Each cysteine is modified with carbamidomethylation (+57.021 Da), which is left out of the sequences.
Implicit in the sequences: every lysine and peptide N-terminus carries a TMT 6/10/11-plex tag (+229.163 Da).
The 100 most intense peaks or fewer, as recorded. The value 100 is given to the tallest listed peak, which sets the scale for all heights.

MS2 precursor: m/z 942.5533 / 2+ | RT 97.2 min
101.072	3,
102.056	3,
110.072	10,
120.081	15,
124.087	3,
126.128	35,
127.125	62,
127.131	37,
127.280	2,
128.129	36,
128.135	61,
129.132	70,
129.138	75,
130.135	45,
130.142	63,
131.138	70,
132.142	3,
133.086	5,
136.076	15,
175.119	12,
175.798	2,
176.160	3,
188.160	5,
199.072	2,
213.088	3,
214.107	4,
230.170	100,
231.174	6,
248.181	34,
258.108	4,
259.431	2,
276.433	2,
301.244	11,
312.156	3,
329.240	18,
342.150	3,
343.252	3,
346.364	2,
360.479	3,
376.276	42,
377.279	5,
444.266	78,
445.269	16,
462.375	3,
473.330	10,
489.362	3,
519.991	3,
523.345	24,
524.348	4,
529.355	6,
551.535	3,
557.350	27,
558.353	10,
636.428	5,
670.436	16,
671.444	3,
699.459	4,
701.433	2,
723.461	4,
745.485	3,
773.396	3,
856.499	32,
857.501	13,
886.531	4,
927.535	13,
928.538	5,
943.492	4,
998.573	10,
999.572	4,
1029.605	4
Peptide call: VDIIADAAYSIFK
Conf.: 99%
Formula: C83[13C]8H144N16[15N]2O24
Share of listed intensity explained: 87%
Observed mass: 1883.092 Da
Residues whose order the peaks leave open: A5-D6
Assigned peaks: 120.081 immonium F, 126.128 tag reporter, 127.125 tag reporter, 127.131 tag reporter, 128.129 tag reporter, 128.135 tag reporter, 129.132 tag reporter, 129.138 tag reporter, 130.135 tag reporter, 130.142 tag reporter, 131.138 tag reporter, 132.142 tag reporter iso1, 136.076 immonium Y, 230.170 whole tag, 231.174 whole tag iso1, 258.108 internal-ADA, 301.244 a1, 329.240 b1, 376.276 y1, 377.279 y1 iso1, 444.266 b2, 445.269 b2 iso1, 523.345 y2, 524.348 y2 iso1, 529.355 a3, 557.350 b3, 558.353 b3 iso1, 636.428 y3, 670.436 b4, 671.444 b4 iso1, 723.461 y4, 856.499 b6, 857.501 b6 iso1, 886.531 y5, 927.535 b7, 928.538 b7 iso1, 998.573 b8, 999.572 b8 iso1

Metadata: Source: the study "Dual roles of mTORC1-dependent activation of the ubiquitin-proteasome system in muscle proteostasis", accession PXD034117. Taxonomy: Mus musculus. Sample details: material: skeletal muscle. Protein cleavage by trypsin. The instrument was Q Exactive HF.